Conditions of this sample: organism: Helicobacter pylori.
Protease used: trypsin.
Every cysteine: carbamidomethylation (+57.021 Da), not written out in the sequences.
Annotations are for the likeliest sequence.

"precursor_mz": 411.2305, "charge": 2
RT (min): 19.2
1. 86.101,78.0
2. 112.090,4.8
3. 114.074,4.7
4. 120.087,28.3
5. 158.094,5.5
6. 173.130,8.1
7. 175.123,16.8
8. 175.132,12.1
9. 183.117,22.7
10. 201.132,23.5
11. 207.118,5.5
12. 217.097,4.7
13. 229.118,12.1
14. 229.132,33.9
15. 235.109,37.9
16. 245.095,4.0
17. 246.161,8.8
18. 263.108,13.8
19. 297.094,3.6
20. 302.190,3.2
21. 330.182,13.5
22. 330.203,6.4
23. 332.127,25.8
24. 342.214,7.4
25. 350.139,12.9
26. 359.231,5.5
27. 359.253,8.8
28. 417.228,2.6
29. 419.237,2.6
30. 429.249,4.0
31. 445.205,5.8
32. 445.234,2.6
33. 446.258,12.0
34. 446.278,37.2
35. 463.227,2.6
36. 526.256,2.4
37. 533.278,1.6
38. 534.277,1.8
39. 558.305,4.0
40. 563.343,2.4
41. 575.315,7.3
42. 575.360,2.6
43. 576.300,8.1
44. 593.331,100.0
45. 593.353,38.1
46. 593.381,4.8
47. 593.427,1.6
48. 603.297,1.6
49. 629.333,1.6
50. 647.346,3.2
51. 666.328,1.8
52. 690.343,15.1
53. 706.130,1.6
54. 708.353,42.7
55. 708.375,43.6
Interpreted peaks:
* 175.123 = y1
* 246.161 = y2
* 359.231 = y3
* 446.278 = y4
* 593.331 = y5
* 708.375 = y6
* 229.118 = b2
* 463.227 = b4
* 576.300 = b5
* 647.346 = b6
* 158.094 = y1-17
* 229.132 = y2-17
* 342.214 = y3-17
* 429.249 = y4-17
* 575.315 = y5-18
* 690.343 = y6-18
* 445.205 = b4-18
* 558.305 = b5-18
* 629.333 = b6-18
* 201.132 = a2
* 207.118 = FS-28 internal
* 217.097 = FS-18 internal
* 235.109 = FS internal
* 263.108 = DF internal
* 332.127 = DFS-18 internal
* 350.139 = DFS internal
* 419.237 = FSIA internal
* 112.090 = imm. R-17
Proposed sequence: IDFSIAR
How sure: confident, 99%
Alternatives: n/a
Molecular formula: C37H60N10O11; Calculated monoisotopic mass: 820.4443 Da; Error: +2.6 ppm; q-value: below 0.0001; From protein: Histidine--tRNA ligase (hisS, P56455); Residues: 270-276; Protein's organism: Helicobacter pylori